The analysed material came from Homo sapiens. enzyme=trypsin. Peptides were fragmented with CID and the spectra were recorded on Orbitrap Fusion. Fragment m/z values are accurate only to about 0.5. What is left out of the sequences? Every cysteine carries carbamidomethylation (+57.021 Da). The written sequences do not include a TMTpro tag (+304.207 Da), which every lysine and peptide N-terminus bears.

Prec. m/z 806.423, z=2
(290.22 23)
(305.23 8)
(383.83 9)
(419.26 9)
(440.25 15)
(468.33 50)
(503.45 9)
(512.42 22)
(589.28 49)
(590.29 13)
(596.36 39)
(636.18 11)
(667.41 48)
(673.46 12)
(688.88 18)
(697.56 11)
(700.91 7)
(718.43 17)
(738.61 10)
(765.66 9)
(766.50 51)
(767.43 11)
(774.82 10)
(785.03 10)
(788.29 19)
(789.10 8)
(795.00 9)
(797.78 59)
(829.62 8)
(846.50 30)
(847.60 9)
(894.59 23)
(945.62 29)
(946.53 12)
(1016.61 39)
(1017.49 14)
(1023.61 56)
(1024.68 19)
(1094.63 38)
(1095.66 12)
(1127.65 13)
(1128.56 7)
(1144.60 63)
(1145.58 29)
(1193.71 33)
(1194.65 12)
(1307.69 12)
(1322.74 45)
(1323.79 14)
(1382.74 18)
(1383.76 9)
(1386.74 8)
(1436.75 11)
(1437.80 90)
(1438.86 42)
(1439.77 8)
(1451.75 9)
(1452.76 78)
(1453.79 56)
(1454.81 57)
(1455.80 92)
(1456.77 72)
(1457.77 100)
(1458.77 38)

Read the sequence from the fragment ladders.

The precursor appears at m/z 806.423 with charge 2+; its neutral mass is 1610.831 Da.

y ions: C-terminus first, starting mass water plus a proton (19.018):
y2 290.22: +271.20 = maybe D + R; order not shown
y3 419.26: +129.04 = E
y5 589.28: +170.02 = maybe A + V, or G + L/I; order not shown
y6 718.43: +129.15 = E
y7 846.50: +128.07 = Q
y8 945.62: +99.12 = V
y9 1016.61: +70.99 = A
y10 1144.60: +127.99 = Q
Remainder from the last y ion to MH+: 467.24 = Y with the terminal +304.21

The b ladder begins at 1.007 (a proton) and is read from the N-terminus:
b1 468.33: +467.32 = Y with the terminal +304.21
b2 596.36: +128.03 = Q
b3 667.41: +71.05 = A
b4 766.50: +99.09 = V
b5 894.59: +128.09 = Q
b6 1023.61: +129.02 = E
b7 1094.63: +71.02 = A
b8 1193.71: +99.08 = V
b9 1322.74: +129.03 = E
b10 1437.80: +115.06 = D
Between the last b ion and the whole peptide (MH+ - H2O): 156.03 = R

The peptide assignment is YQAVQEAVEDR, for which the calculated mass is 1610.822 Da.

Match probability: 0.99
Interpreted peaks: 1437.80: b10+ | 1144.60: y10+ | 797.78: p-H2O++ | 1023.61: b6+ | 766.50: b4+ | 468.33: b1+ | 589.28: y5+ | 667.41: b3+ | 1322.74: b9+ | 1438.86: b10+ isotope | 1016.61: y9+ | 596.36: b2+ | 1094.63: b7+ | 1193.71: b8+ | 846.50: y7+ | 945.62: y8+ | 1145.58: y10+ isotope | 894.59: b5+ | 290.22: y2+ | 1024.68: b6+ isotope | 718.43: y6+ | 440.25: a1+ | 1017.49: y9+ isotope | 1323.79: b9+ isotope | 1127.65: y10-NH3+ | 590.29: y5+ isotope | 1194.65: b8+ isotope | 946.53: y8+ isotope | 1095.66: b7+ isotope | 767.43: b4+ isotope | 847.60: y7+ isotope | 419.26: y3+ | 1128.56: y10-NH3+ isotope